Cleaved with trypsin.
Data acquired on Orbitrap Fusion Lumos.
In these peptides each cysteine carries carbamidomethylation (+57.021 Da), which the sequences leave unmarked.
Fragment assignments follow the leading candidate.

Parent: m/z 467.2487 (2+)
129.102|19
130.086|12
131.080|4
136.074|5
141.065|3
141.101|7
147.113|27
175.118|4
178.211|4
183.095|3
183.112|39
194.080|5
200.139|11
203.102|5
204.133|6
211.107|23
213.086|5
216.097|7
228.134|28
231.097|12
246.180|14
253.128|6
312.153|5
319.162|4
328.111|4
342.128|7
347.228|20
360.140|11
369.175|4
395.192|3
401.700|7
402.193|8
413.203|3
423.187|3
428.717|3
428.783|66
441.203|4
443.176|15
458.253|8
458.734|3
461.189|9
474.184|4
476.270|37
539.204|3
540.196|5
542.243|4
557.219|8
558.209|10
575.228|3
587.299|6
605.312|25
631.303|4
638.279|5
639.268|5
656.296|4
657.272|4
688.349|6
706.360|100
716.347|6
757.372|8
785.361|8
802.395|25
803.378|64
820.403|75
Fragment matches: y1-H2O (129.102); y1-NH3 (130.086); y1 (147.113); a2 (200.139); int(TE-CO) (203.102); b2-NH3 (211.107); int(TE-H2O) (213.086); int(NT) (216.097); b2 (228.134); int(TE) (231.097); y2 (246.180); b3-NH3 (312.153); int(TEE-H2O) (342.128); y3 (347.228); int(TEE) (360.140); y7-H2O^2 (401.700); y7-NH3^2 (402.193); p-NH3^2 (458.734); int(TEET) (461.189); int(NTEE) (474.184); y4 (476.270); y5-H2O (587.299); y5 (605.312); y6-H2O (688.349); y6 (706.360); y7-H2O (802.395); y7-NH3 (803.378); y7 (820.403)
Call: LNTEETVK (confidence 0.99)
PTMs: none; Elemental formula: C39H68N10O16; Calculated monoisotopic mass: 932.4815 Da; Precursor error: +1.5 ppm; Bonds covered: 7 of 7; Precursor neutral mass: 932.483 Da; Stretches of unproven order: none